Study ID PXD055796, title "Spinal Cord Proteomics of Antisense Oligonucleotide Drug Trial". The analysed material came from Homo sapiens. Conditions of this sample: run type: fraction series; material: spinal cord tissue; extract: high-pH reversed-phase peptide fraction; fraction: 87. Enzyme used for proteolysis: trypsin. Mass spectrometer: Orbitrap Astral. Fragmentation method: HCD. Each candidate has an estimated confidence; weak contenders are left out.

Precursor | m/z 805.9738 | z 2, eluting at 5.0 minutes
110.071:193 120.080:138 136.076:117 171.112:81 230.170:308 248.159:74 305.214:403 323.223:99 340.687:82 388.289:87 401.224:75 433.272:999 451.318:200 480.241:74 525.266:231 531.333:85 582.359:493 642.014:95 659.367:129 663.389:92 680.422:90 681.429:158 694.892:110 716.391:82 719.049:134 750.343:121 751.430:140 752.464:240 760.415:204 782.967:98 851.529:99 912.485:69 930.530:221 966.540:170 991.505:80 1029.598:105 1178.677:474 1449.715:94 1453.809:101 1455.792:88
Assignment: [TMTpro]-QPETVAVMK[TMTpro]
Assignment confidence: high, 99%
Modifications: a TMTpro tag on the N-terminus and a TMTpro tag on K9 | Monoisotopic mass: 1609.9359 Da | Backbone bonds with an ion: 7 of 8 | Protein's organism: Homo sapiens | Measured neutral mass: 1609.933 Da
Marked peaks: internal VA = 171.112, whole tag = 305.214, internal VAVM = 401.224, b1 = 433.272, y1 = 451.318, y2 = 582.359, b3 = 659.367, y3 = 681.429, y4 = 752.464, b4 = 760.415, y5 = 851.529, y8 = 1178.677